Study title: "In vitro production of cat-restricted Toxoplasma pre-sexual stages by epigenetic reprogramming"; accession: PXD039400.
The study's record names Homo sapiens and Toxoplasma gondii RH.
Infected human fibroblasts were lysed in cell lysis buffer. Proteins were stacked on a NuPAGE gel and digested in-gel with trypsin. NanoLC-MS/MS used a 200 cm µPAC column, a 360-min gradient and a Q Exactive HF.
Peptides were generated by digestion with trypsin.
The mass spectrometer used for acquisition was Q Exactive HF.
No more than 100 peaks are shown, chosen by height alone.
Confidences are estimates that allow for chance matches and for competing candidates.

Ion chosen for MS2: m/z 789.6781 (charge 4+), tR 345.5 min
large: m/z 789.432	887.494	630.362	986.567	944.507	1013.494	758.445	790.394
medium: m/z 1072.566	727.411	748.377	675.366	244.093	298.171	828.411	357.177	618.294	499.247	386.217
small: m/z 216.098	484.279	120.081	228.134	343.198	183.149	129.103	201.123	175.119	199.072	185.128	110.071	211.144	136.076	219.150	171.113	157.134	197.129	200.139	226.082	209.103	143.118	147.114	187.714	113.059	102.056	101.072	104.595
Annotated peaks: 175.119 = y1 +R, 630.362 = y6, 758.445 = y7 +K, 887.494 = y8 +E, 986.567 = y9 +V, 944.507 = y17++, 1072.566 = y19++ +QQ, 244.093 = b2 +NE, 357.177 = b3 +L, 499.247 = b5 +AA, 226.082 = b2-H2O, 216.098 = a2, 143.118 = int(AV-CO), 157.134 = int(LA-CO), 171.113 = int(AV), 185.128 = int(LA), 200.139 = int(VQ-CO), 201.123 = int(VT), 209.103 = int(HA), 228.134 = int(VQ), 343.198 = int(AAVT), 101.072 = imm Q, 102.056 = imm E, 110.071 = imm H, 120.081 = imm F
Likeliest peptide: NELAAVTTLVQQHAAFISQFVEKPTTVGR
Assignment confidence: high
Other possibilities: n/a
Mods: none; Monoisotopic mass: 3154.6775 Da; Precursor error: +1.8 ppm; Intensity explained: 55%; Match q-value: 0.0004; Protein: Putative transmembrane protein (BN1205_013650, A0A0F7UTX0); Position in protein: 331-359; Neutral mass: 3154.683 Da; Order not fixed by the main ion series: N1-E2, V6-V10, H13-F20, P24-G28